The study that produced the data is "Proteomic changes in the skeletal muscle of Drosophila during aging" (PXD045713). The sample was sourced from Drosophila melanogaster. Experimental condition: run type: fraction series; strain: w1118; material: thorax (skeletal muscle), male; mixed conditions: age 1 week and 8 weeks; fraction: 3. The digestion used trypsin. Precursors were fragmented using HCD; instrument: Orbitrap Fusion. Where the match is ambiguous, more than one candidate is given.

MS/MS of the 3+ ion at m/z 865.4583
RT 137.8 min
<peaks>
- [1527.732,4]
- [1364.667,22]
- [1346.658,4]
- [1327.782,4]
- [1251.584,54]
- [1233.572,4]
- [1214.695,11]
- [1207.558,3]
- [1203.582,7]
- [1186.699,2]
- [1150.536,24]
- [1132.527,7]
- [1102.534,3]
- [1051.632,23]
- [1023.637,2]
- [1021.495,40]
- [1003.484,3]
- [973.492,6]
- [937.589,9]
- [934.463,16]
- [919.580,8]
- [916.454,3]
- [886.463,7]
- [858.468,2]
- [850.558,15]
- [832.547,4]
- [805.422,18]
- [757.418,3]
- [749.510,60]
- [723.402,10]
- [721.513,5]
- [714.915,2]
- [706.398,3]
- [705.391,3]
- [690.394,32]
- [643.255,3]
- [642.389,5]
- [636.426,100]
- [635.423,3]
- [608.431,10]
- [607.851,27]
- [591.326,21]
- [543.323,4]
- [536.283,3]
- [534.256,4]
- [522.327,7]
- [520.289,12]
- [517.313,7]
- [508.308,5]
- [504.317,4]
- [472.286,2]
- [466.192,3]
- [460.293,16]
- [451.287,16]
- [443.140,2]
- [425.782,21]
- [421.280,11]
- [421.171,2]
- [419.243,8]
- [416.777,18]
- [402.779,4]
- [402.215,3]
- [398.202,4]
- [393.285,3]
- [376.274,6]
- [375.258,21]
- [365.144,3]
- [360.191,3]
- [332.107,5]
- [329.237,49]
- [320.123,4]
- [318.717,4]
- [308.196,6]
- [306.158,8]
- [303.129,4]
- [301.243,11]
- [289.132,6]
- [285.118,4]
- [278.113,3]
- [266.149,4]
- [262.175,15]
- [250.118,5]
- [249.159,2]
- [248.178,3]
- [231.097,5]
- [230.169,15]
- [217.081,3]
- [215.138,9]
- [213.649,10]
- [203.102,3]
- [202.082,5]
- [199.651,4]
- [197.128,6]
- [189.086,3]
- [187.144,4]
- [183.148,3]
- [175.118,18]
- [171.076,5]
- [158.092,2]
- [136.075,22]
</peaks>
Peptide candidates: {"[+229.1629]-VPP[+15.9949]ILTSNYLTESEDVATLMR": "65%", "[+229.1629]-VP[+15.9949]PILTSNYLTESEDVATLMR": "30%"}
Observed mass: 2593.353 Da
Peak assignments (best match):
136.08  imm(Y)
158.09  y1-NH3
175.12  y1
230.17  cleaved tag
285.12  int. TSN-H2O
289.13  y2-NH3
301.24  a1
303.13  int. TSN
306.16  y2
329.24  b1
332.11  int. SED
365.14  int. SNY
402.22  y3-NH3
419.24  y3
466.19  int. TSNY
520.29  y4
591.33  y5
690.39  y6
805.42  y7
916.45  y8-H2O
934.46  y8
1003.48  y9-H2O
1021.50  y9
1132.53  y10-H2O
1150.54  y10
1233.57  y11-H2O
1251.58  y11
1346.66  y12-H2O
1364.67  y12
1527.73  y13